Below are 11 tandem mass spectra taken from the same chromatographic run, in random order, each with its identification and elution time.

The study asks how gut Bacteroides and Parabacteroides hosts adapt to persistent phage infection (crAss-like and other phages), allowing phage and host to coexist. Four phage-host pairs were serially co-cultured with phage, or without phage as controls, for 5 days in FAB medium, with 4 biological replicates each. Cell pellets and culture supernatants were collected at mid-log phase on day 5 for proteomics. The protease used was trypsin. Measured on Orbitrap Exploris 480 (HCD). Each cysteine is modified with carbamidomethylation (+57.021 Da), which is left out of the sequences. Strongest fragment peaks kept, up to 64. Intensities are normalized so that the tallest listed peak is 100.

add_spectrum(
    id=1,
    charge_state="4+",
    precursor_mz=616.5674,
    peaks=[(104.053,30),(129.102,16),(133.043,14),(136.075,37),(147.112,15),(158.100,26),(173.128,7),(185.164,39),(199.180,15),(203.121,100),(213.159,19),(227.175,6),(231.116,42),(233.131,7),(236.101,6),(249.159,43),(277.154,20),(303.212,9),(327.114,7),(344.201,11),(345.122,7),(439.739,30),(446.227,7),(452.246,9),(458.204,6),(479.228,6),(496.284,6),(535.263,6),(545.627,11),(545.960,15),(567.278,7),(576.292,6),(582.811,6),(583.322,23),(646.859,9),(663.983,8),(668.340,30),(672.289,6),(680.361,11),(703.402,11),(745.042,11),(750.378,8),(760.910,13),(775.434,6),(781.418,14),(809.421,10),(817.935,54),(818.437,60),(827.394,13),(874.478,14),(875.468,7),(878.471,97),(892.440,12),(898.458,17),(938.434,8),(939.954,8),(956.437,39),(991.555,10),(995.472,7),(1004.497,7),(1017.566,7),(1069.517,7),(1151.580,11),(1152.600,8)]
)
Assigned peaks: 147.112 y(1) +K | 303.212 y(2) +R | 781.418 y(6) | 878.471 y(7) +P | 439.739 y(7)++ | 991.555 y(8) +L | 496.284 y(8)++ | 1151.580 y(9) +C | 576.292 y(9)++ | 668.340 y(11)++ +PS | 939.954 y(16)++ | 745.042 y(19)+++ +LIQ | 231.116 b(2) +MV | 344.201 b(3) +L | 129.102 y(1)-H2O | 995.472 y(17)-NH3++ | 203.121 a(2) | 185.164 VL-CO internal | 199.180 LI-CO internal | 213.159 VL internal | 227.175 LI internal | 327.114 PSC-H2O internal | 345.122 PSC internal | 458.204 PSCL internal | 104.053 M immonium | 133.043 C(cam) immonium | 136.075 Y immonium
Suggested sequence: MVLIQKDDANPSCLPYSIDRK (almost certain)
Likely co-fragmented peptide: YLEM[Oxidation]AEGYIK (2+), giving 277.154 b(2) | 680.361 y(6) | 827.394 y(7) | 956.437 y(8) | 1069.517 y(9)
Elution time: 65.9 minutes

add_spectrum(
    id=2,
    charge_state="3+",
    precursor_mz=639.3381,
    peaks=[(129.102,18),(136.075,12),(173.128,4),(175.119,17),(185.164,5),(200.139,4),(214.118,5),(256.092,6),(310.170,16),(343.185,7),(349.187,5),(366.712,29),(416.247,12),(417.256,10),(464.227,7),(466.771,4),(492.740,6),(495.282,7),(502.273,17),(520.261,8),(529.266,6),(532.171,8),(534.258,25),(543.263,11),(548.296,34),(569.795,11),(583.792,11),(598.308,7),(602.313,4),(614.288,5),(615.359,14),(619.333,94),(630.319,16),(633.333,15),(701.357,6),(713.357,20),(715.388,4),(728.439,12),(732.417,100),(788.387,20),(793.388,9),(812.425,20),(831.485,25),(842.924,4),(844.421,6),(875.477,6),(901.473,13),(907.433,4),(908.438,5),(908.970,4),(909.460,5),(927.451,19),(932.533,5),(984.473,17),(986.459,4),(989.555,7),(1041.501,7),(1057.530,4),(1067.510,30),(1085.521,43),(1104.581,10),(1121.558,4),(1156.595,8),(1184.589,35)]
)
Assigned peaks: 175.119 y(1) +R | 417.256 y(3) +NK | 548.296 y(4) +M | 619.333 y(5) +A | 310.170 y(5)++ | 732.417 y(6) +I | 366.712 y(6)++ | 831.485 y(7) +V | 416.247 y(7)++ | 932.533 y(8) +T | 466.771 y(8)++ | 989.555 y(9) +G | 495.282 y(9)++ | 1104.581 y(10) +D | 908.970 y(16)++ | 214.118 b(2) +VN | 614.288 b(5) +DRE | 713.357 b(6) +V | 812.425 b(7) +V | 927.451 b(8) +D | 464.227 b(8)++ | 984.473 b(9) +G | 492.740 b(9)++ | 1085.521 b(10) +T | 543.263 b(10)++ | 1184.589 b(11) +V | 715.388 y(6)-NH3 | 1067.510 b(10)-H2O | 534.258 b(10)-H2O++ | 583.792 b(11)-H2O++ | 1057.530 a(10) | 1156.595 a(11) | 633.333 parent-H2O+++
Suggested sequence: VNDREVVDGTVIAMNKR (almost certain)
Likely co-fragmented peptide: EGSEM[Oxidation]LINNVR (2+), giving 502.273 y(4) | 615.359 y(5) | 728.439 y(6) | 875.477 y(7)
Elution time: 51.9 minutes

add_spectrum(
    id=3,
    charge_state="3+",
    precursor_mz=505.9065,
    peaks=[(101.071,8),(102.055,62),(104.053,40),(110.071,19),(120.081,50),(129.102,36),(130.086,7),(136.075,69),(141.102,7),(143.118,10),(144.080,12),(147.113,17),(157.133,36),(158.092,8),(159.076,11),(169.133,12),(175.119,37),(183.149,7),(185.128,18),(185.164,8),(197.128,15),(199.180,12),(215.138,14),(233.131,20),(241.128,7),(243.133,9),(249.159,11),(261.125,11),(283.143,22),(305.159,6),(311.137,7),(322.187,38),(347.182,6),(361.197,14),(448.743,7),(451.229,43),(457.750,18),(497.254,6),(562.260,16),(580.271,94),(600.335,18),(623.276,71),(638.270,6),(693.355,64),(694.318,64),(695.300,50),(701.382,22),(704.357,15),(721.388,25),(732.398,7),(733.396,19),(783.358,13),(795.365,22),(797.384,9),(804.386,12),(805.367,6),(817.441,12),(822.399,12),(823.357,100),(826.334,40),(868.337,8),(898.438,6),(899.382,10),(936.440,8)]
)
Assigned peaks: 175.119 y(1) +R | 322.187 y(2) +F | 451.229 y(3) +E | 580.271 y(4) +E | 693.355 y(5) +L | 347.182 y(5)++ | 822.399 y(6) +E | 623.276 b(5) | 694.318 b(6) +A | 823.357 b(7) +E | 936.440 b(8) +L | 158.092 y(1)-NH3 | 305.159 y(2)-NH3 | 562.260 y(4)-H2O | 804.386 y(6)-H2O | 805.367 y(6)-NH3 | 241.128 b(2)-NH3 | 795.365 a(7) | 215.138 EL-CO internal | 243.133 EL internal | 102.055 E immonium | 120.081 F immonium | 136.075 Y immonium
Suggested sequence: TRYSDAELEEFR (almost certain)
Elution time: 52.4 minutes

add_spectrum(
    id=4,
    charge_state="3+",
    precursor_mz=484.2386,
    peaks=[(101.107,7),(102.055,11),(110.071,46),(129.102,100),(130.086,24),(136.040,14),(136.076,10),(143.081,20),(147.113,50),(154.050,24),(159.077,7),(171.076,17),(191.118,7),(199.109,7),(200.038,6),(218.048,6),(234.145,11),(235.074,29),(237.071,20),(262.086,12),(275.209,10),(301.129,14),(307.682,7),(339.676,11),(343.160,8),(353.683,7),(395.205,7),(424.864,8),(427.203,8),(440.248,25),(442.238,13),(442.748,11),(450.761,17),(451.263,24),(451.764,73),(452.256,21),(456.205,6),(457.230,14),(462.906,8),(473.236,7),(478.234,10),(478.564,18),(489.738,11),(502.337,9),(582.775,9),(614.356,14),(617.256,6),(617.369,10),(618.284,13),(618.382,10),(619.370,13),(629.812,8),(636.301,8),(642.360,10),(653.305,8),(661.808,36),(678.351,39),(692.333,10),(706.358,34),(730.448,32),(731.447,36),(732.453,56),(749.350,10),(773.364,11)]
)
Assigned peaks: 147.113 y(1) +K | 234.145 y(2) +S | 678.351 y(6) | 339.676 y(6)++ | 489.738 y(8)++ +YH | 582.775 y(10)++ +AD | 618.284 y(11)++ +A | 661.808 y(12)++ +S | 473.236 b(5) | 636.301 b(6) +Y | 773.364 b(7) +H | 129.102 y(1)-H2O | 130.086 y(1)-NH3 | 653.305 y(12)-NH3++ | 199.109 b(2)-NH3 | 456.205 b(5)-NH3 | 427.203 b(8)-NH3++ | 101.107 a(1) | 462.906 parent-CH4SO+++ | 478.234 parent-H2O+++ | 478.564 parent-NH3+++ | 110.071 H immonium | 136.076 Y immonium
Suggested sequence: KSAADYHPM[Oxidation]TVSK (almost certain)
Elution time: 33.1 minutes

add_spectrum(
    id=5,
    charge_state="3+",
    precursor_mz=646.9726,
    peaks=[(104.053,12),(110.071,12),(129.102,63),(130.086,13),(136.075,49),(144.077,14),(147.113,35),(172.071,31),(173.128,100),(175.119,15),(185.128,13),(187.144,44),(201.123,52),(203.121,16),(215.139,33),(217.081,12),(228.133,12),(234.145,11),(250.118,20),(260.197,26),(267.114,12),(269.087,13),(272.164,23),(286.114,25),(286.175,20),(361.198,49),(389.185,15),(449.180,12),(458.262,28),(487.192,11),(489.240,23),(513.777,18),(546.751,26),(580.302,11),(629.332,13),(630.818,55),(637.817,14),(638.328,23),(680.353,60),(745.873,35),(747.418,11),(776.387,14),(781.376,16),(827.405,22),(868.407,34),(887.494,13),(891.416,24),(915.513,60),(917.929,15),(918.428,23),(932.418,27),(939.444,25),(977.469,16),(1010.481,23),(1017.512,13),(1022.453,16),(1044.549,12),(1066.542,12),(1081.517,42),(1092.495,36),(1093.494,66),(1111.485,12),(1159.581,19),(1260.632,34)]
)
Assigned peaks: 147.113 y(1) +K | 260.197 y(2) +L | 747.418 y(6) | 915.513 y(8) +PA | 458.262 y(8)++ | 1044.549 y(9) +E | 1159.581 y(10) +D | 1260.632 y(11) +T | 630.818 y(11)++ | 680.353 y(12)++ +V | 745.873 y(13)++ +M | 827.405 y(14)++ +Y | 172.071 b(2) +NG | 286.114 b(3) +N | 449.180 b(4) +Y | 129.102 y(1)-H2O | 130.086 y(1)-NH3 | 513.777 y(9)-H2O++ | 269.087 b(3)-NH3 | 144.077 a(2) | 104.053 M immonium | 136.075 Y immonium
Suggested sequence: NGNYMVTDEPATKEELK (almost certain)
Elution time: 49.3 minutes

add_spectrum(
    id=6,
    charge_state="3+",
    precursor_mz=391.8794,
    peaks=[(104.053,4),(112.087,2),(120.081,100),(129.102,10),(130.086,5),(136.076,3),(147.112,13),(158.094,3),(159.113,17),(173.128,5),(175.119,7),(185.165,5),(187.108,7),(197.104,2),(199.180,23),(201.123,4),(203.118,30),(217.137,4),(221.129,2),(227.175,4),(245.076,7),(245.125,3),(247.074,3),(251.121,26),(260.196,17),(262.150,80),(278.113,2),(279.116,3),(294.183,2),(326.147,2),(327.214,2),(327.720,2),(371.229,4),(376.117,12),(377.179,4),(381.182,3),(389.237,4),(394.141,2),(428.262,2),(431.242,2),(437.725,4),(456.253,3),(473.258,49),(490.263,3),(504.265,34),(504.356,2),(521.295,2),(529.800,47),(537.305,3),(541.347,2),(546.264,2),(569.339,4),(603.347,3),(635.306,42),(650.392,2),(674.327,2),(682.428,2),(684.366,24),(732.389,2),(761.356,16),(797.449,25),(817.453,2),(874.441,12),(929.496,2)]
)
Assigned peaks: 147.112 y(1) +K | 294.183 y(2) +F | 431.242 y(3) +H | 546.264 y(4) +D | 674.327 y(5) +Q | 761.356 y(6) +S | 381.182 y(6)++ | 874.441 y(7) +L | 437.725 y(7)++ | 201.123 b(2) +LS | 129.102 y(1)-H2O | 130.086 y(1)-NH3 | 173.128 a(2) | 120.081 F immonium
Suggested sequence: LSVLSQDHFK (almost certain)
Elution time: 50.6 minutes

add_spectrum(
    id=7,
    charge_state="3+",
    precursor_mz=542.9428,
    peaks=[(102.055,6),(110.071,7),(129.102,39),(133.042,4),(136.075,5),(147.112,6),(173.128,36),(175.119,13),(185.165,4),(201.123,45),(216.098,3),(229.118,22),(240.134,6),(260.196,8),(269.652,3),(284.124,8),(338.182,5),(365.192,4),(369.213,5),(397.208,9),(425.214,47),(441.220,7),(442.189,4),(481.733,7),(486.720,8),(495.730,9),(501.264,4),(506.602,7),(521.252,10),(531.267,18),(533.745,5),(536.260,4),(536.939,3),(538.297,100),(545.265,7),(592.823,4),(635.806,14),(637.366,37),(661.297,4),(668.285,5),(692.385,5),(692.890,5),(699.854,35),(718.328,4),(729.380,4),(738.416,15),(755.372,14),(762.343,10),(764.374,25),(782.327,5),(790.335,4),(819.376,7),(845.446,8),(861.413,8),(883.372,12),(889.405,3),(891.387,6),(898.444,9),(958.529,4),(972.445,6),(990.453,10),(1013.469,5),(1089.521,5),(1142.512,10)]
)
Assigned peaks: 175.119 y(1) +R | 338.182 y(2) +Y | 425.214 y(3) +S | 538.297 y(4) +I | 269.652 y(4)++ | 637.366 y(5) +V | 738.416 y(6) +T | 898.444 y(7) +C | 1013.469 y(8) +D | 1142.512 y(9) +E | 635.806 y(10)++ +K | 699.854 y(11)++ +K | 764.374 y(12)++ +E | 229.118 b(2) +VE | 729.380 b(6) | 365.192 b(6)++ | 889.405 b(7) +C | 990.453 b(8) +T | 495.730 b(8)++ | 1089.521 b(9) +V | 545.265 b(9)++ | 755.372 y(12)-H2O++ | 972.445 b(8)-H2O | 536.260 b(9)-H2O++ | 201.123 a(2) | 861.413 a(7) | 536.939 parent-H2O+++ | 501.264 KKED internal | 102.055 E immonium | 133.042 C(cam) immonium | 136.075 Y immonium
Suggested sequence: VEKKEDCTVISYR (almost certain)
Likely co-fragmented peptide: SITNM[Oxidation]GGTMR (2+), giving 521.252 y(5) | 668.285 y(6) | 782.327 y(7) | 883.372 y(8)
Elution time: 38.2 minutes

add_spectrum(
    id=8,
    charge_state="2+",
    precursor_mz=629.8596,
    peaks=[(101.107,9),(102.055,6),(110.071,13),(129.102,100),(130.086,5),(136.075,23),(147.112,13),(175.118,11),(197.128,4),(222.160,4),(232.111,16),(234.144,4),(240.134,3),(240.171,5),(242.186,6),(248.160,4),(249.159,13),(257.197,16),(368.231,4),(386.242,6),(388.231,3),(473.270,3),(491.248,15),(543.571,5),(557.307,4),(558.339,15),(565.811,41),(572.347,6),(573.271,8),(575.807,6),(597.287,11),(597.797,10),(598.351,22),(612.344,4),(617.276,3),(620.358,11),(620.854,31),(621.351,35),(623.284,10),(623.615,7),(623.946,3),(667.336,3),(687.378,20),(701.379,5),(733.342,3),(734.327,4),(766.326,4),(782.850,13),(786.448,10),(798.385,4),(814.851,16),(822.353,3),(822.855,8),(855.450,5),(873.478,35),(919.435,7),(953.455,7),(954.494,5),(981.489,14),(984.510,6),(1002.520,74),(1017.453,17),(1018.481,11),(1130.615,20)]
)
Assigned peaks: 175.118 y(1) +R | 388.231 y(3) +VN | 558.339 y(5) +GL | 687.378 y(6) +E | 786.448 y(7) +V | 873.478 y(8) +S | 1002.520 y(9) +E | 1130.615 y(10) +K | 565.811 y(10)++ | 257.197 b(2) +KK | 386.242 b(3) +E | 473.270 b(4) +S | 572.347 b(5) +V | 701.379 b(6) +E | 984.510 y(9)-H2O | 240.171 b(2)-NH3 | 368.231 b(3)-H2O | 101.107 a(1) | 620.854 parent-H2O++ | 621.351 parent-NH3++ | 102.055 E immonium
Suggested sequence: KKESVEGLVNR (almost certain)
Elution time: 37.5 minutes

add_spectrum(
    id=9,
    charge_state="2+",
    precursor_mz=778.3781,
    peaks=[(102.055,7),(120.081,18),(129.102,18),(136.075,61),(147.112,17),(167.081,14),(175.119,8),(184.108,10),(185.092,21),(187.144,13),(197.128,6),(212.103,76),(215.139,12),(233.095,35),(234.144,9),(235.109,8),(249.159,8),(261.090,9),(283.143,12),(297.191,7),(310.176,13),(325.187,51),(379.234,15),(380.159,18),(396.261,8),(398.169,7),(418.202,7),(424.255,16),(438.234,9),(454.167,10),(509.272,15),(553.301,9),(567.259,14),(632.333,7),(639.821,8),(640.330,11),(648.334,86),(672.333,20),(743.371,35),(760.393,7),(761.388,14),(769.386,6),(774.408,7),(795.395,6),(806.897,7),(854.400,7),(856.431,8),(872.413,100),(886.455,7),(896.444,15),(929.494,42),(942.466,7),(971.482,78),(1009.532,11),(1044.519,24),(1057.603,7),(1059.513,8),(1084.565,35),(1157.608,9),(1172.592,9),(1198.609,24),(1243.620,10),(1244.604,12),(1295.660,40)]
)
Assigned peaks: 147.112 y(1) +K | 310.176 y(2) +Y | 438.234 y(3) +Q | 509.272 y(4) +A | 672.333 y(5) +Y | 743.371 y(6) +A | 872.413 y(7) +E | 971.482 y(8) +V | 1084.565 y(9) +L | 1198.609 y(10) +N | 1295.660 y(11) +P | 648.334 y(11)++ | 261.090 b(2) +EM | 129.102 y(1)-H2O | 854.400 y(7)-H2O | 639.821 y(11)-NH3++ | 567.259 b(5)-H2O | 102.055 a(1) | 233.095 a(2) | 184.108 PN-CO internal | 212.103 PN internal | 235.109 AY internal | 325.187 PNL internal | 424.255 PNLV internal | 136.075 Y immonium
Suggested sequence: EMPNLVEAYAQYK (almost certain)
Elution time: 82.7 minutes

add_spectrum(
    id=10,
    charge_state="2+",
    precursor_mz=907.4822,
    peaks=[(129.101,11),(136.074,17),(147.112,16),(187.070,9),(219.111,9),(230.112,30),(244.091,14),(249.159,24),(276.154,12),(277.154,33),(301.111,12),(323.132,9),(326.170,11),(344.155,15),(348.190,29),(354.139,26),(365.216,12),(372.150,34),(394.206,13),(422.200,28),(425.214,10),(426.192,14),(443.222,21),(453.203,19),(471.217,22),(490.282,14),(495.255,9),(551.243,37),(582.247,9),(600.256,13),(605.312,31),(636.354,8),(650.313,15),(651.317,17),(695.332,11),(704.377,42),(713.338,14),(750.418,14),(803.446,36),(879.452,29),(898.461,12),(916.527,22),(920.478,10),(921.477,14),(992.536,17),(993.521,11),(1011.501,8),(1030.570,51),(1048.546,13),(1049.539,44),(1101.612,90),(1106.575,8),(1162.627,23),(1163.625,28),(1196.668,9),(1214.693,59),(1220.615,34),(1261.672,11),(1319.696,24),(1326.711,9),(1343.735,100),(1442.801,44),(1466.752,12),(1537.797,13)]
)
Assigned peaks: 147.112 y(1) +K | 276.154 y(2) +E | 490.282 y(4) +TI | 605.312 y(5) +D | 704.377 y(6) +V | 803.446 y(7) +V | 916.527 y(8) +L | 1030.570 y(9) +N | 1101.612 y(10) +A | 1214.693 y(11) +L | 1343.735 y(12) +E | 1442.801 y(13) +V | 244.091 b(3) +GGE | 301.111 b(4) +G | 372.150 b(5) +A | 471.217 b(6) +V | 600.256 b(7) +E | 713.338 b(8) +L | 1011.501 b(11) +ANL | 129.101 y(1)-H2O | 1196.668 y(11)-H2O | 1326.711 y(12)-NH3 | 354.139 b(5)-H2O | 453.203 b(6)-H2O | 582.247 b(7)-H2O | 695.332 b(8)-H2O | 344.155 a(5) | 443.222 a(6) | 898.461 parent-H2O++ | 187.070 GE internal
Suggested sequence: GGEGAVELANLVVDTIEK (almost certain)
Elution time: 116.0 minutes

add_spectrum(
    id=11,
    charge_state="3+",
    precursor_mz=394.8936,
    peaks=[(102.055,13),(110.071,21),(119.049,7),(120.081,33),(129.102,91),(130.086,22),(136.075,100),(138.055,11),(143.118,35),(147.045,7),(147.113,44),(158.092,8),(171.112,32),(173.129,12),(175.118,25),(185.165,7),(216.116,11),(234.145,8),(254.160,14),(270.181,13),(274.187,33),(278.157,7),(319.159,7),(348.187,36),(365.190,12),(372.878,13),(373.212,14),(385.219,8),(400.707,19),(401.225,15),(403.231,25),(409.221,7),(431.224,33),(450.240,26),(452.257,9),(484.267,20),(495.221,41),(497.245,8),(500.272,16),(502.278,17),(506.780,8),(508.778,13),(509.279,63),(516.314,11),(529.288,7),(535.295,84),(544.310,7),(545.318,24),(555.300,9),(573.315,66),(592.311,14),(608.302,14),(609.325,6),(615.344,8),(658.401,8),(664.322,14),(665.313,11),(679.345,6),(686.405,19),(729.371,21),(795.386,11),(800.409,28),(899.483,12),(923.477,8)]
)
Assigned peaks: 147.113 y(1) +K | 592.311 y(5) | 729.371 y(6) +H | 365.190 y(6)++ | 800.409 y(7) +A | 400.707 y(7)++ | 899.483 y(8) +V | 450.240 y(8)++ | 506.780 y(9)++ +L | 535.295 y(10)++ +G | 171.112 b(2) +IG | 129.102 y(1)-H2O | 130.086 y(1)-NH3 | 143.118 a(2) | 270.181 GLV internal | 110.071 H immonium
Suggested sequence: IGLVAHDAMKK (almost certain)
Likely co-fragmented peptide: RPFTAIM[Oxidation]GGSK (3+), giving 234.145 y(2) | 254.160 b(2) | 348.187 y(4) | 495.221 y(5) | 502.278 b(4) | 573.315 b(5) | 608.302 y(6) | 679.345 y(7)
Elution time: 39.1 minutes